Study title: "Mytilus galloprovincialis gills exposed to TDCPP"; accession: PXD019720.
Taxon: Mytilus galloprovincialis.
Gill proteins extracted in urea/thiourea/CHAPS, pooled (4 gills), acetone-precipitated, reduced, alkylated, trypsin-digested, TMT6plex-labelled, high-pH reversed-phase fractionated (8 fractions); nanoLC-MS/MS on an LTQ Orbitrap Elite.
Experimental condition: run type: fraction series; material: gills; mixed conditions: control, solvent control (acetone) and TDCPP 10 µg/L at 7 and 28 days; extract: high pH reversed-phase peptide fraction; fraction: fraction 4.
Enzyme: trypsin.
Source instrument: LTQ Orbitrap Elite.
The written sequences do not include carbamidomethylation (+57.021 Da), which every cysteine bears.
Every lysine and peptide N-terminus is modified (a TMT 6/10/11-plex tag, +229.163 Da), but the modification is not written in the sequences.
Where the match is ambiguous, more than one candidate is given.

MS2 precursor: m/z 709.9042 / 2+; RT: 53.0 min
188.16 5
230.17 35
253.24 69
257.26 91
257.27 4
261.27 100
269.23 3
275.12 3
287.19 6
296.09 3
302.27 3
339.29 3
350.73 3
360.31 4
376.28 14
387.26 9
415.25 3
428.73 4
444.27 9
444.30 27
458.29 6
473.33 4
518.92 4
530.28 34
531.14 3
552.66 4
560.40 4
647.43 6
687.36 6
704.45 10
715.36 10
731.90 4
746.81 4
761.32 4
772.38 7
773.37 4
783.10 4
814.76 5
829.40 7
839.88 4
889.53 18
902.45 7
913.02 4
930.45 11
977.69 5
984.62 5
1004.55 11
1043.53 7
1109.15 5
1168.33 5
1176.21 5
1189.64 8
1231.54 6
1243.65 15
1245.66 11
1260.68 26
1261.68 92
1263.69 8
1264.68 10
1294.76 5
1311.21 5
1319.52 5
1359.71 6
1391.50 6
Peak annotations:
ion	m/z
y1	376.28
y4	647.43
y5	704.45
y7	889.53
y8	1004.55
b1	287.19
b2	415.25
b3	530.28
b5	715.36
b6	772.38
b7	829.40
b8	930.45
b9	1043.53
a2	387.26
a5	687.36
a8	902.45
whole tag	230.17
Match: GQDGQGGTLK
Chance of being right: 0.99
PTMs: only the fixed ones | Chemical formula: C54[13C]8H105N15[15N]2O20 | Precursor error: +0.5 ppm | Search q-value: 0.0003 | Organism: Mytilus galloprovincialis